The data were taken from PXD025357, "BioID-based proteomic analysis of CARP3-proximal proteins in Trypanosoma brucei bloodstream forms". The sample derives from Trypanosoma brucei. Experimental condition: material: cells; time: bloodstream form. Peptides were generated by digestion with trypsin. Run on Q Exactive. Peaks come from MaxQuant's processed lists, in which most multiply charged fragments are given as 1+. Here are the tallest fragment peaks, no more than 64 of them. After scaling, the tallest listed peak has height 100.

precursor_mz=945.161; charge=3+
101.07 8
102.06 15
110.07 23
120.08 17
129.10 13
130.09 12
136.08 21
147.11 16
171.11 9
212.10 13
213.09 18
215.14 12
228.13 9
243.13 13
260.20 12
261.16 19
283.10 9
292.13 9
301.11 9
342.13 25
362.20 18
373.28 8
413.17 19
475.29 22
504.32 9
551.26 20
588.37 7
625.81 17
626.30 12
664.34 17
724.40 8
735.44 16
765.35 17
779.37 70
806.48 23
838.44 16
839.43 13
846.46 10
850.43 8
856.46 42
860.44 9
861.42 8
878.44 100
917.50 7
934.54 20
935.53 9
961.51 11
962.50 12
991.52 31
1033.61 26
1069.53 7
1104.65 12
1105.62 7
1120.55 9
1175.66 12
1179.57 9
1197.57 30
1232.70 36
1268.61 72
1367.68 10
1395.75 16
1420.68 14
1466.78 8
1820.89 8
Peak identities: 147.11 [y1], 261.16 [y3], 362.20 [y4], 475.29 [y5], 588.37 [y6], 735.44 [y7], 806.48 [y8], 934.54 [y9], 1033.61 [y10], 1104.65 [y11], 1232.70 [y13], 1395.75 [y14], 243.13 [b2], 856.46 [b7], 1197.57 [b10], 1268.61 [b11], 1367.68 [b12], 129.10 [y1-H2O], 130.09 [y1-NH3], 917.50 [y9-NH3], 724.40 [b6-H2O], 838.44 [b7-H2O], 839.43 [b7-NH3], 1179.57 [b10-H2O], 625.81 [b11-H2O^2+], 626.30 [b11-NH3^2+], 102.06 [a1], 215.14 [a2], 171.11 [internal AV], 212.10 [internal NP], 213.09 [internal PD], 228.13 [internal LN], 292.13 [internal AYG], 342.13 [internal PDE], 413.17 [internal PDEA], 101.07 [imm. Q], 120.08 [imm. F], 136.08 [imm. Y]
Assignment: ELNK(+57.02)SINPDEAVAYGAAVQAFILTGGK, leaning, 70%; else other, doubtful, 30%